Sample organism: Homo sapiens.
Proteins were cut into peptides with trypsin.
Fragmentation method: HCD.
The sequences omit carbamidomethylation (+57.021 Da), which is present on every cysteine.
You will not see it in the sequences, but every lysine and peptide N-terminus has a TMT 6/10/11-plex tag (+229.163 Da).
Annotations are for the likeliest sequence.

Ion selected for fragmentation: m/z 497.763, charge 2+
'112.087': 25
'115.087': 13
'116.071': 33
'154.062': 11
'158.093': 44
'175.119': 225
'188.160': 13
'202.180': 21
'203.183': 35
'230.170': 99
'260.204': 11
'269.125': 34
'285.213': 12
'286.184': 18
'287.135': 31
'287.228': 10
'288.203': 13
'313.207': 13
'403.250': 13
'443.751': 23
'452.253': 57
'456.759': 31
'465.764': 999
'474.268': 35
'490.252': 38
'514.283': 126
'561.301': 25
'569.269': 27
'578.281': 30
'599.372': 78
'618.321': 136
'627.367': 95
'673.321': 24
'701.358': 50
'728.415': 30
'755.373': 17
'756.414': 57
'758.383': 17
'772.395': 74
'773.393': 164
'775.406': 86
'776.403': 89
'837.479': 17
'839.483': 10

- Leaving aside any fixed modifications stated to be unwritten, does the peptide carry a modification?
  Reportable modification: yes; oxidation on M1.

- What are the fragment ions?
  112.087 is Imm-R-NH3; 158.093 is y(1)-NH3; 175.119 is y(1); 230.170 is cleaved tag; 287.135 is y(2)-NH3; 465.764 is parent-CH4SO²⁺; 474.268 is y(4); 514.283 is b(4)-CH4SO; 561.301 is y(5); 578.281 is b(4); 618.321 is y(6); 627.367 is b(5)-CH4SO; 756.414 is b(6)-CH4SO

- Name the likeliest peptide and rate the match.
  M[Oxidation]GSGIER
Confidence in the match: 0.99

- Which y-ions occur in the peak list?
  y1, y4, y5 and y6.